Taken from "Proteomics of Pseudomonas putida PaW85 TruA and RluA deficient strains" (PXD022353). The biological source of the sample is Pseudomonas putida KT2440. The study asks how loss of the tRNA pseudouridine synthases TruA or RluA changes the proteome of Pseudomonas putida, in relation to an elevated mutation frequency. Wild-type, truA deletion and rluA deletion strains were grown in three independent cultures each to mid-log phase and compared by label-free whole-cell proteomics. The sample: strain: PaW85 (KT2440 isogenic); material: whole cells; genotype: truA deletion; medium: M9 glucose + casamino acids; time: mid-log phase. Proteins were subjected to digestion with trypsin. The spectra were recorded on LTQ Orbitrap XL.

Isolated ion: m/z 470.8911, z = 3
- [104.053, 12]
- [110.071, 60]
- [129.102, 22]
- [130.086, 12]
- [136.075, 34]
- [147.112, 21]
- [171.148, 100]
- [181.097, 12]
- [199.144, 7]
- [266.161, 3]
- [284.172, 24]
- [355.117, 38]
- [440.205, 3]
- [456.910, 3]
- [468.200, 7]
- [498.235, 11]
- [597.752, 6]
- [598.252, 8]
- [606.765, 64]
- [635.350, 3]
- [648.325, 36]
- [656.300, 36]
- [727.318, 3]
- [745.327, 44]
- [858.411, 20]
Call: VVC[Carbamidomethyl]GHIGGMSEHK
Chance of being right: 0.99
PTMs: carbamidomethylation on C3
Elemental formula: C58H95N19O18S2
Explained intensity: 91%
Cleavages seen: 7 of 12
Source protein: Glycosyl transferase (PP_1786, Q88LZ0)
Position in protein: 969-981
Explained peaks:
mz,ion
104.053,imm M
110.071,imm H
129.102,y1-18
130.086,y1-17
147.112,y1
171.148,a2
199.144,b2
266.161,y2-18
284.172,y2
355.117,internal-C[Carbamidomethyl]GH
468.200,internal-C[Carbamidomethyl]GHI
498.235,y9^2
597.752,y11-18^2
598.252,y11-17^2
606.765,y11^2
648.325,b6-18
656.300,y12^2
727.318,y7-18
745.327,y7
858.411,y8